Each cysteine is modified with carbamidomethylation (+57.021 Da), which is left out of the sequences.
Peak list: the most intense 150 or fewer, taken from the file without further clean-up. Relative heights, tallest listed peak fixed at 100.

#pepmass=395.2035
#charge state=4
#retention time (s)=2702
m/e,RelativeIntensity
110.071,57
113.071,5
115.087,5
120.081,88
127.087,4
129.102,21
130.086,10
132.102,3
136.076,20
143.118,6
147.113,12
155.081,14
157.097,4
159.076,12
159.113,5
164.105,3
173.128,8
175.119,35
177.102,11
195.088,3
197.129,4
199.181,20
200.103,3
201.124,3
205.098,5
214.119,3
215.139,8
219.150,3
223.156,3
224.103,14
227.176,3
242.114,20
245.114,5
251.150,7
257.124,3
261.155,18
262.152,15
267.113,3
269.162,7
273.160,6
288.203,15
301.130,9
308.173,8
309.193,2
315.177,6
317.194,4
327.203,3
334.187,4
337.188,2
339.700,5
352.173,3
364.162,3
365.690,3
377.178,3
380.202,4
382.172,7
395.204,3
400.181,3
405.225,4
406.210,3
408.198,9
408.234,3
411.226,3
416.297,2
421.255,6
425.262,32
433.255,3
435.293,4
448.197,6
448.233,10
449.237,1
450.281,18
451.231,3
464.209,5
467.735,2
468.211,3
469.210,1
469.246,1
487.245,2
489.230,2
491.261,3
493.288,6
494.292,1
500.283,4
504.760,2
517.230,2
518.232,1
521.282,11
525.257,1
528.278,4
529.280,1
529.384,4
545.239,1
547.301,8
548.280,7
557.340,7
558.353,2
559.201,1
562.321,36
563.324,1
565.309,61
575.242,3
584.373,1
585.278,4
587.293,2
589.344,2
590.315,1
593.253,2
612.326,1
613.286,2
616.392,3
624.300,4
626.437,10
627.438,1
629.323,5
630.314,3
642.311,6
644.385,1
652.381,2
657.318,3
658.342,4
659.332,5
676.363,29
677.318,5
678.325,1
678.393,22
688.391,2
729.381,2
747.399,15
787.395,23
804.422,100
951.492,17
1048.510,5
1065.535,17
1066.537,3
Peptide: ASPGSIGGFGANHHLR (prob. 99%)
Modified residues: none | Elemental formula: C68H104N24O20 | Precursor error: -0.6 ppm | Share of listed intensity explained: 52% | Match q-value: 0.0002 | Precursor neutral mass: 1576.785 Da | Specificity: one end was not made by the enzyme | Residues the ladder does not order: A1-S2, P3-S5
Annotated peaks:
y1 175.119
y2 288.203
y3 425.262
y4 562.321
y5 676.363
y6 747.399
y7 804.422
y8 951.492
y9^2+ 504.760
y10 1065.535
b2 159.076
b5 400.181
y3-NH3 408.234
y5-NH3 659.332
y6-NH3^2+ 365.690
y7-NH3 787.395
y8-NH3^2+ 467.735
y10-NH3 1048.510
b5-H2O 382.172
p^4+ 395.204
int. PG-CO 127.087
int. PG 155.081
int. SI-CO 173.128
int. GF-CO 177.102
int. SI 201.124
int. GF 205.098
int. HL-CO 223.156
int. SPG-H2O 224.103
int. SPG 242.114
int. HL 251.150
immonium H 110.071
immonium F 120.081
y4 isotope 563.324
y10 isotope 1066.537

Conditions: Proteins were cut into peptides with trypsin. Mass spectrometer: Orbitrap Exploris 480.